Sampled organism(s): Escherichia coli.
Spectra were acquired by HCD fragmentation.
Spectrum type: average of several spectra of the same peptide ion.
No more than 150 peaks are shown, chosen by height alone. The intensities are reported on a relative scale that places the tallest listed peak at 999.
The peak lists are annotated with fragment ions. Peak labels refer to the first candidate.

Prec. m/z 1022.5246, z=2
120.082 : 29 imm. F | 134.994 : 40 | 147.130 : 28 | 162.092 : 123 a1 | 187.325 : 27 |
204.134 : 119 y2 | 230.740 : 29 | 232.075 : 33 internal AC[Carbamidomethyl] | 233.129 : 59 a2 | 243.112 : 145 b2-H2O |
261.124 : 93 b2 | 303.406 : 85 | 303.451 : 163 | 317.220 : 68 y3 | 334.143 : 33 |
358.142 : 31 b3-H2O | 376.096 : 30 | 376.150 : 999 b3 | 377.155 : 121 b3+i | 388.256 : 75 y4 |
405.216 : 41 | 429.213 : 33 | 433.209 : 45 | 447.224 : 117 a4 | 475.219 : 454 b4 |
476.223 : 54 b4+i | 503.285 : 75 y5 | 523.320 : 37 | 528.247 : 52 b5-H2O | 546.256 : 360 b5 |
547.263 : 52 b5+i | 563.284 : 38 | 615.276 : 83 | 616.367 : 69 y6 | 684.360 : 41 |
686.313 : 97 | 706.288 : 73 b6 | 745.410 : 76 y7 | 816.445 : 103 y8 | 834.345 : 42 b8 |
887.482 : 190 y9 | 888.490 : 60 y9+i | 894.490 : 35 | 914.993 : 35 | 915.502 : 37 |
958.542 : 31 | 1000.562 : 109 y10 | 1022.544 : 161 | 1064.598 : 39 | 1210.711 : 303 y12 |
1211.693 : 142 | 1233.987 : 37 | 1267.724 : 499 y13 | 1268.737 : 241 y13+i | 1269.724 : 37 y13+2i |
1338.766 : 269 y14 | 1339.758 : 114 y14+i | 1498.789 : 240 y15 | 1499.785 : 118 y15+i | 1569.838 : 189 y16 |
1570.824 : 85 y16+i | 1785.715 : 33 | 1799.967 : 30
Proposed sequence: [Acetyl]-FADVAC[Carbamidomethyl]AGPLLAAELDALGK
Probability: 0.99
Not ruled out: none found
Modifications: acetylation on the N-terminus and carbamidomethylation on C6; Formula: C91H146N22O29S; Share of listed intensity explained: 80%; Source protein: Phosphoglycerate kinase (pgk, P0A799); Organism: Escherichia coli; Residues the ladder does not order: F1-A2, P9-L10, G19-K20